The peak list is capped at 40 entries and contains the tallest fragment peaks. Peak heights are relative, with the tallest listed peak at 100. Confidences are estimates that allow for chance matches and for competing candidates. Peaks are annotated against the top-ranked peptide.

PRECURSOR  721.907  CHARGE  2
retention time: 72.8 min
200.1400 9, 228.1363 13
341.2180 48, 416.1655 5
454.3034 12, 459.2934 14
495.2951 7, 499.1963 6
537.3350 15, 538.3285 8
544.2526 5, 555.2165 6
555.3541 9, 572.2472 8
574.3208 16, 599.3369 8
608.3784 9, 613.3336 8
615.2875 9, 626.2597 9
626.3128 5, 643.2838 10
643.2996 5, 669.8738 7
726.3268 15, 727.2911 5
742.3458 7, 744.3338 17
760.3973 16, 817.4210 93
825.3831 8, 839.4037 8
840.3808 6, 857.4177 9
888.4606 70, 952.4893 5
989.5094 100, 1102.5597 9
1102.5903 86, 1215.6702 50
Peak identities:
459.2934	y_4
574.3208	y_5 +D
760.3973	y_6 +W
817.4210	y_7 +G
888.4606	y_8 +A
989.5094	y_9 +T
1102.5903	y_10 +L
1215.6702	y_11 +L
228.1363	b_2 +NI
341.2180	b_3 +L
454.3034	b_4 +L
555.3541	b_5 +T
599.3369	y_11-H2O 2+
537.3350	b_5-H2O
538.3285	b_5-NH3
608.3784	b_6-H2O
200.1400	a_2
ID: NILLTAGWDNVVK
Estimated probability: 99%
Mods: none | Theoretical neutral mass: 1441.7929 Da | Matched intensity: 76% | Backbone bonds with an ion: 8 of 12 | Order not fixed by the main ion series: N1-I2, N10-K13

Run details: The sample under study is from Adineta vaga. Experimental condition: material: whole animal soluble protein extract. Enzymatic digestion was performed using trypsin. Spectrometer: timsTOF Pro.